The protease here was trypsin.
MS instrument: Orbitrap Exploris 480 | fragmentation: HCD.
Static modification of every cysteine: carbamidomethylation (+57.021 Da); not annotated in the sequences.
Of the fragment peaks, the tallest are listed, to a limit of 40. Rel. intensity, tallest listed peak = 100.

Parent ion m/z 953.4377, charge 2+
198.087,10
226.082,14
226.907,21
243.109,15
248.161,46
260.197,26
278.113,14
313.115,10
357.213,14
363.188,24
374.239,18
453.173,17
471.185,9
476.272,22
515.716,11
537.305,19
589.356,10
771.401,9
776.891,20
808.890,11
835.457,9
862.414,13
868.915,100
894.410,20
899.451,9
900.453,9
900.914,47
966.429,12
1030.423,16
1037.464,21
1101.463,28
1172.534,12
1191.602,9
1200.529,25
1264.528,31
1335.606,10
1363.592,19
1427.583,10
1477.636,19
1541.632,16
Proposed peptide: QNSGTYNNQYM[+15.9949]ILDTK
Estimated probability: 0.90
Not ruled out: none
Modified residues: oxidation on M11
Formula: C80H124N22O30S
Intensity explained: 24%
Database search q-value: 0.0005
Order not shown by the fragments: Q1-N2, S3-Q9, Y10-M11, T15-K16
Identified fragments: 248.161 (y2) | 363.188 (y3) | 476.272 (y4) | 243.109 (b2) | 226.082 (b2-NH3) | 589.356 (y5) | 313.115 (b3-NH3) | 900.453 (y7 iso1) | 1191.602 (y10-CH4SO) | 835.457 (y7-CH4SO) | 899.451 (y7) | 471.185 (b5-NH3)